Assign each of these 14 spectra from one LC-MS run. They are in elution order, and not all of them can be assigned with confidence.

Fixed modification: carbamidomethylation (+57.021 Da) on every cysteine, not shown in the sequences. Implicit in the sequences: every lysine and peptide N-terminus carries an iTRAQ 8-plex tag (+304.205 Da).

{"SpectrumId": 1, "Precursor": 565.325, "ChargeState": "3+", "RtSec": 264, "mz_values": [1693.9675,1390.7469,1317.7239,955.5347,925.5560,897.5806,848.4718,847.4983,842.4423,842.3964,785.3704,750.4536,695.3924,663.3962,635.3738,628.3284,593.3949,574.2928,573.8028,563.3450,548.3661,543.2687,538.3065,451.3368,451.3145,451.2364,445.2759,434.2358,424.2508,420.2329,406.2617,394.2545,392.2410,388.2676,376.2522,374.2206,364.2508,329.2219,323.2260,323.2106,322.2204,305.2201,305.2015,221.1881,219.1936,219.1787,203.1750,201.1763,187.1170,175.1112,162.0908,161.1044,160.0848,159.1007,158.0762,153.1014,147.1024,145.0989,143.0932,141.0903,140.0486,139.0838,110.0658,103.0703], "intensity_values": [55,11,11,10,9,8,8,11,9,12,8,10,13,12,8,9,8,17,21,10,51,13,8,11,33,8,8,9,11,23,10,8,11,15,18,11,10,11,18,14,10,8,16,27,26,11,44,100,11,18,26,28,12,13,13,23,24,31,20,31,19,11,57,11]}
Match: ATVRDPSDPK, 0.60; or something else, 0.40
Measured neutral mass: 1692.953 Da
What each peak is: 376.2522 [b1]; 424.2508 [b5++]; 451.3145 [y1]; 548.3661 [y2]; 573.8028 [b8++]; 663.3962 [y3]; 847.4983 [b5]; 1693.9675 [p]

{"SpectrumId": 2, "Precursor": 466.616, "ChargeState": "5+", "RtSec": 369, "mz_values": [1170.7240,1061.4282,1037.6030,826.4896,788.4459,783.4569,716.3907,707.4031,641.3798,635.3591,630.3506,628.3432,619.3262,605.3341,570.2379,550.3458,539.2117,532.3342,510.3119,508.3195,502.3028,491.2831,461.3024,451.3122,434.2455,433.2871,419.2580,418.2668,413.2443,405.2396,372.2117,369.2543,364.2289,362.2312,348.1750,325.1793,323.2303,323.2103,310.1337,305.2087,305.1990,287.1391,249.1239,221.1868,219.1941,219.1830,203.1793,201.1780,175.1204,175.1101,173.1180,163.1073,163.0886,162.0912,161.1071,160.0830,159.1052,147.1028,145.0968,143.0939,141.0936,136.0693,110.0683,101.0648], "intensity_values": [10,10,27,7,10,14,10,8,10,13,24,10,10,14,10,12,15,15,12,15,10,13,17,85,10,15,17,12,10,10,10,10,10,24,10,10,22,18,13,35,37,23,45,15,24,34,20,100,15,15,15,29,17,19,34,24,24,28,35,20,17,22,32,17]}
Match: unknown
Measured neutral mass: 2328.044 Da

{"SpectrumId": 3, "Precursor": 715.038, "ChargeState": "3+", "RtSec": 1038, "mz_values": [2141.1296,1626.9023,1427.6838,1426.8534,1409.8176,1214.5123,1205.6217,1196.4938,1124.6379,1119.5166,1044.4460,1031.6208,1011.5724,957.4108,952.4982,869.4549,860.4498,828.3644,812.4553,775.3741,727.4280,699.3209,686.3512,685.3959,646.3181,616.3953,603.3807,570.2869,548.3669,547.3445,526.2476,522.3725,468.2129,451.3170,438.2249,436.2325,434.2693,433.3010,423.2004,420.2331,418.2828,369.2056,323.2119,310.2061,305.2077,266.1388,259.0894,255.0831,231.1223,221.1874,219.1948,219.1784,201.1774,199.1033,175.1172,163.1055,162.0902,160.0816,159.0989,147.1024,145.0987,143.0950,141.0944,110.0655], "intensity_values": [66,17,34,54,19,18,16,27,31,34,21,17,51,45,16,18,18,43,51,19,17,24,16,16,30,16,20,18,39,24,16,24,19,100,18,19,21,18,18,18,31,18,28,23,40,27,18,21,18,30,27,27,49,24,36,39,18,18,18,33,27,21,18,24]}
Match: not identified
Measured neutral mass: 2142.092 Da

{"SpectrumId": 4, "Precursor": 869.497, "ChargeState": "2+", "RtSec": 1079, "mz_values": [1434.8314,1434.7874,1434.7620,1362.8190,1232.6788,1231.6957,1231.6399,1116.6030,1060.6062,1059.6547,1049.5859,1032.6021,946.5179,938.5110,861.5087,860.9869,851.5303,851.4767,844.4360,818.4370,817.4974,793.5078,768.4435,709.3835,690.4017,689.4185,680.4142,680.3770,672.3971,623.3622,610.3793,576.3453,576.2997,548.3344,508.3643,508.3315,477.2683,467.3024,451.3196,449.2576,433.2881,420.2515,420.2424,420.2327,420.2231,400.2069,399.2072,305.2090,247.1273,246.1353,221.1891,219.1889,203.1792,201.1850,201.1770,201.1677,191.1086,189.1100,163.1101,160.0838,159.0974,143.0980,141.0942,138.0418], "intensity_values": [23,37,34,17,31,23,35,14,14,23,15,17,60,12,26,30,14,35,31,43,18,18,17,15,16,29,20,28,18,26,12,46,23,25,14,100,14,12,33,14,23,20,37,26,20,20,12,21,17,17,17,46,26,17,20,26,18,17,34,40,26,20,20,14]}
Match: DGVLEQIGNGK, 0.75; or something else, 0.25
Measured neutral mass: 1736.979 Da
What each peak is: 420.2424 [b1]; 449.2576 [a2]; 451.3196 [y1]; 477.2683 [b2]; 508.3315 [y2]; 548.3344 [a3]; 689.4185 [b4]; 860.9869 [p-NH3++]; 946.5179 [b6]; 1049.5859 [y7]; 1116.6030 [b8]

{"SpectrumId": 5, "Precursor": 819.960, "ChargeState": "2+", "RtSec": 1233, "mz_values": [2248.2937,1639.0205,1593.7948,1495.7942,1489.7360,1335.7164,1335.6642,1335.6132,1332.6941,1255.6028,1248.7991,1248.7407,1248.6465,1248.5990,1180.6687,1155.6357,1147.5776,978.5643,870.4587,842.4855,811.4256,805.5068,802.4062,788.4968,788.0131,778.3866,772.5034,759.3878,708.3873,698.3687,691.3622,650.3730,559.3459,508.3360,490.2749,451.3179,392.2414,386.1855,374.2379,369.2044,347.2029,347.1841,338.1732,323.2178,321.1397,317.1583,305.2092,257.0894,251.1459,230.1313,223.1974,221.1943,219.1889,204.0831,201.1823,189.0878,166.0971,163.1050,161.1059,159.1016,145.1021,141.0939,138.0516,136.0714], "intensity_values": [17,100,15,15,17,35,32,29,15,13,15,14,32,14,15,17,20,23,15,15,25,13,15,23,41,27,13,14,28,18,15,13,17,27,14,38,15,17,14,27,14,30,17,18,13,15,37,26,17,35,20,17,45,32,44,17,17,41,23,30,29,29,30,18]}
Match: no confident match
Measured neutral mass: 1637.905 Da

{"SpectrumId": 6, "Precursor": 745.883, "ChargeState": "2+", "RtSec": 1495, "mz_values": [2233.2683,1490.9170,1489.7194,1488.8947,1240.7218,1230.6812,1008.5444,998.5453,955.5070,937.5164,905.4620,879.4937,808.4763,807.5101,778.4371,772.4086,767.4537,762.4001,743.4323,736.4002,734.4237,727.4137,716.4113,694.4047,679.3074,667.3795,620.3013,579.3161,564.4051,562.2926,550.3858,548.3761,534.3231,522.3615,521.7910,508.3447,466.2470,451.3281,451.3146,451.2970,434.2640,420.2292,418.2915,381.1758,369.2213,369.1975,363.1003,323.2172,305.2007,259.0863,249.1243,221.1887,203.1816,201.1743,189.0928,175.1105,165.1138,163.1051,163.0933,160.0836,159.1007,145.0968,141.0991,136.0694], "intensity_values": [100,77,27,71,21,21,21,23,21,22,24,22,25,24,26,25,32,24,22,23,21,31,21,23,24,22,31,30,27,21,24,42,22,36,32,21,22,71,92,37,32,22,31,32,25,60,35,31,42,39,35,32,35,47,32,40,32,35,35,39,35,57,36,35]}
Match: unassigned
Measured neutral mass: 1489.751 Da

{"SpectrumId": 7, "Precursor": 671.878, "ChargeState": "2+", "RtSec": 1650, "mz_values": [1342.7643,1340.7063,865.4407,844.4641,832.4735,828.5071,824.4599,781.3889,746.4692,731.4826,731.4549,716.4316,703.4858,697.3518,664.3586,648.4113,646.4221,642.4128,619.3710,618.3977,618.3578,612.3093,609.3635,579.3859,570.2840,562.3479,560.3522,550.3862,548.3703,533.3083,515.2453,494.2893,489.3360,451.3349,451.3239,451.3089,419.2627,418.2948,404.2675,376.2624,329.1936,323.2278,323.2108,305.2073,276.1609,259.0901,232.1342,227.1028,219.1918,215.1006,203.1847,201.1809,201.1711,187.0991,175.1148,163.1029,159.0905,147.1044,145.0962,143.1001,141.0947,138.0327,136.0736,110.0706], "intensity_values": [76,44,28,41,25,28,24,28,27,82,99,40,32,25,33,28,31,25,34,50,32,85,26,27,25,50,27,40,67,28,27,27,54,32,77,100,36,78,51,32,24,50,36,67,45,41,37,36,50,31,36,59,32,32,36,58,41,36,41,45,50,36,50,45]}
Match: LAELPPGENV, 0.55; or something else, 0.45
Measured neutral mass: 1341.741 Da
What each peak is: 215.1006 [y2-NH3]; 418.2948 [b1]; 489.3360 [b2]; 515.2453 [y5]; 612.3093 [y6]; 731.4549 [b4]; 828.5071 [b5]

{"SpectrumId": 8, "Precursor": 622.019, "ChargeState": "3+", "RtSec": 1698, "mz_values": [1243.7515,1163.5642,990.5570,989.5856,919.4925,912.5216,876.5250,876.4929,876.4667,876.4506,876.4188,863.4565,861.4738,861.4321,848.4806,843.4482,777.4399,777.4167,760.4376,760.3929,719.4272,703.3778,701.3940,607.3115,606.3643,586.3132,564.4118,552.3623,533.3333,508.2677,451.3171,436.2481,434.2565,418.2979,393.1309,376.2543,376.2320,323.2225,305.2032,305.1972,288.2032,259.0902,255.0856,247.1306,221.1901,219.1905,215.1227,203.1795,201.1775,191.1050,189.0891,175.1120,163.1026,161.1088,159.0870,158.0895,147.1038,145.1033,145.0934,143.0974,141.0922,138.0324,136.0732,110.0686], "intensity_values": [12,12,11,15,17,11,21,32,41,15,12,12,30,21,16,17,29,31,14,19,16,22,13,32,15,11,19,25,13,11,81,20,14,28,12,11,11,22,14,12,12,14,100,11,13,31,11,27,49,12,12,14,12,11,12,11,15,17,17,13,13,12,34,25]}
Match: MGNIGVLTGDQGEIR, 0.30; or something else, 0.70
Measured neutral mass: 1863.035 Da
What each peak is: 158.0895 [y1-NH3]; 288.2032 [y2]; 436.2481 [b1]; 607.3115 [b3]; 703.3778 [b4-NH3]; 760.3929 [b5-NH3]; 777.4167 [b5]; 876.4929 [b6]; 989.5856 [b7]

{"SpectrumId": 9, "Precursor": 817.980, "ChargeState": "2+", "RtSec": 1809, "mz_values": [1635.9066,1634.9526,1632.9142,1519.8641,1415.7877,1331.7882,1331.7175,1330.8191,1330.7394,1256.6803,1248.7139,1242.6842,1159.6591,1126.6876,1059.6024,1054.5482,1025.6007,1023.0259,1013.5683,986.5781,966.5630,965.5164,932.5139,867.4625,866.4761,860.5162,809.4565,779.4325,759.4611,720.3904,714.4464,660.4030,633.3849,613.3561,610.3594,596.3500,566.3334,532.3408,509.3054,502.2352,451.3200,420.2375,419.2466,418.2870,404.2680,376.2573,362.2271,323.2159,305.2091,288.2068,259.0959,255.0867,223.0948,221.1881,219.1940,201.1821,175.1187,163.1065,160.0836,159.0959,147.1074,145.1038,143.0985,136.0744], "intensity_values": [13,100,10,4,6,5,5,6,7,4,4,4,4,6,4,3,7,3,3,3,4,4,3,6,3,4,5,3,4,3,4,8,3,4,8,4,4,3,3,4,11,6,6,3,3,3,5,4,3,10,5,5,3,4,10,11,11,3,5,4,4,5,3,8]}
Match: GFTPLTTPELVR, 0.45; or something else, 0.55
Measured neutral mass: 1633.945 Da
What each peak is: 175.1187 [y1]; 362.2271 [b1]; 509.3054 [b2]; 596.3500 [y5-NH3]; 610.3594 [b3]; 613.3561 [y5]; 809.4565 [p-NH3++]; 1025.6007 [y9]; 1256.6803 [y11-NH3]; 1634.9526 [p]

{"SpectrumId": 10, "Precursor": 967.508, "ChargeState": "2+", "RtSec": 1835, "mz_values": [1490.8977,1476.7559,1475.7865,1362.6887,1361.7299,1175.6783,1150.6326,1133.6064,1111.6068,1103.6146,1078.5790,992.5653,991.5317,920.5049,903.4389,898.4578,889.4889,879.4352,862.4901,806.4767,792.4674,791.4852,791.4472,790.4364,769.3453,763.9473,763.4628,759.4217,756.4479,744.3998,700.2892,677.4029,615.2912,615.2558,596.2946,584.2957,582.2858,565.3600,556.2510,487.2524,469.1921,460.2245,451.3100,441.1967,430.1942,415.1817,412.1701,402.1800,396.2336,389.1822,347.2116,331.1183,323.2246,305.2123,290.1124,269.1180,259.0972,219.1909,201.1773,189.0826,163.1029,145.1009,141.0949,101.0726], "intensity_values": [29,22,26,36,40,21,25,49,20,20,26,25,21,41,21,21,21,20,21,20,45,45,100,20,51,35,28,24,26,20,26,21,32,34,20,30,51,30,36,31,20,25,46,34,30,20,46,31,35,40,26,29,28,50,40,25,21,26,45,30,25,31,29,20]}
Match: not identified
Measured neutral mass: 1933.001 Da

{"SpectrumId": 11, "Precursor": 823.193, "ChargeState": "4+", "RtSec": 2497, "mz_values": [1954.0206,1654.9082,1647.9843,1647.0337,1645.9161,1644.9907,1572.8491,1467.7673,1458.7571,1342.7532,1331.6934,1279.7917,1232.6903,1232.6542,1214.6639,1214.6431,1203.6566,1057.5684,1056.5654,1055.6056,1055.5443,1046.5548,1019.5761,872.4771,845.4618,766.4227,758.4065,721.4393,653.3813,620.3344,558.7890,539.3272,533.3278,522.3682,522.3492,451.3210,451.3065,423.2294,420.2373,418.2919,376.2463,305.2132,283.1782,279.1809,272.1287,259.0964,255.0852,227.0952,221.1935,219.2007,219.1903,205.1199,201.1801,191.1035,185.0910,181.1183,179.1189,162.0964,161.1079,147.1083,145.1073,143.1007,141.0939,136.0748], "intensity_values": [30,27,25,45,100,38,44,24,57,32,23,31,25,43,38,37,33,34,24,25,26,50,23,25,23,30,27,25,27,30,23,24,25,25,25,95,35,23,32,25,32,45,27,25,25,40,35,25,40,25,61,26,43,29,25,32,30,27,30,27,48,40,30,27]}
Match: unidentified
Measured neutral mass: 3288.743 Da

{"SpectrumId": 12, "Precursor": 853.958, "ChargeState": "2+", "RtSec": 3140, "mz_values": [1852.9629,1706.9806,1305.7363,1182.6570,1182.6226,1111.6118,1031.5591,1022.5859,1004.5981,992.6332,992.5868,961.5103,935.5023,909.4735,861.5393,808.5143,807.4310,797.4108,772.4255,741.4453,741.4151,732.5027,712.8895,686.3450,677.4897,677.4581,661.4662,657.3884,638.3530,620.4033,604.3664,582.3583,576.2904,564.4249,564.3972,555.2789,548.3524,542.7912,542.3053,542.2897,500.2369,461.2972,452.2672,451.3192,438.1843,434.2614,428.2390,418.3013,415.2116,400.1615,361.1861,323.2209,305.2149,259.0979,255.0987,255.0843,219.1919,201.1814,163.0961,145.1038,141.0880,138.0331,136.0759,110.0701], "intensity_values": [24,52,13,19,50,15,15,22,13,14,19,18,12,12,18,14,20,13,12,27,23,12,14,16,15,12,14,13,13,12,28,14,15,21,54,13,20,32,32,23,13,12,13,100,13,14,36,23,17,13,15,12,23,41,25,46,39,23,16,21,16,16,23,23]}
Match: no peptide assigned
Measured neutral mass: 1705.901 Da

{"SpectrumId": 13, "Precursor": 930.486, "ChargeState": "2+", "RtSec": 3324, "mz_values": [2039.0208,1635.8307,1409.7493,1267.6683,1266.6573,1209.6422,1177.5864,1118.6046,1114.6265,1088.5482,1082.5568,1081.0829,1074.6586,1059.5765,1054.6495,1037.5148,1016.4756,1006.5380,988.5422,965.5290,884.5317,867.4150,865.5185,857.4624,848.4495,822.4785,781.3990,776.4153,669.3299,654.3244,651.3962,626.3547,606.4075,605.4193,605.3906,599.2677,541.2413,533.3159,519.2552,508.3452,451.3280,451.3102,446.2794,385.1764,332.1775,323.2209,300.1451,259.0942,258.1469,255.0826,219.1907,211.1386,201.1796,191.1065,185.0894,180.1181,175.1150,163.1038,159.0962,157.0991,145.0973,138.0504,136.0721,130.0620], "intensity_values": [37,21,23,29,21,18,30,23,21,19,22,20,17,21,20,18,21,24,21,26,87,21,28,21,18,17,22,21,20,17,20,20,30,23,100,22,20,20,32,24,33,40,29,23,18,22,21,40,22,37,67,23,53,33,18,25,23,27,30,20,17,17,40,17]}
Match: unassigned
Measured neutral mass: 1858.957 Da

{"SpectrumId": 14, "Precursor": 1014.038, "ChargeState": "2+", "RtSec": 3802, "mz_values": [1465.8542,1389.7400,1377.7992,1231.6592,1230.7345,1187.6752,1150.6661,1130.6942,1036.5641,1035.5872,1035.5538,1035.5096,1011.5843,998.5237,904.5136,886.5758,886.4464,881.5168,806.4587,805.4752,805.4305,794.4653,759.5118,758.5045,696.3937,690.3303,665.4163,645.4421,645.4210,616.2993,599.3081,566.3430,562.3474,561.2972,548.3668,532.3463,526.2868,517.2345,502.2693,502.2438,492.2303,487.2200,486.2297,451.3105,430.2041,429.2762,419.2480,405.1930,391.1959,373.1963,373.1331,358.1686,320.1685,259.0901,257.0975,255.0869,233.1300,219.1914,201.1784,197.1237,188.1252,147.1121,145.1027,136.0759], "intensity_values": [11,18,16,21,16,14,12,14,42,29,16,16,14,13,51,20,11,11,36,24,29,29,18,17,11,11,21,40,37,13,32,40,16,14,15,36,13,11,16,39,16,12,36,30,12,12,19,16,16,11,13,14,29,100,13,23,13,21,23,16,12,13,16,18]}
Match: no reliable match
Measured neutral mass: 2026.061 Da

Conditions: In terms of species, the sample is from Arachis hypogaea. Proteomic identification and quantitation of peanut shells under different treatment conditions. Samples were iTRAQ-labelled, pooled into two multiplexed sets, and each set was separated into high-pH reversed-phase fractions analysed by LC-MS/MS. Conditions of this sample: run type: fraction series; material: shell; extract: high-pH reversed-phase peptide fraction; itraq channels: mixed treatment conditions. Peptides were generated by digestion with trypsin. MS used: TripleTOF 5600.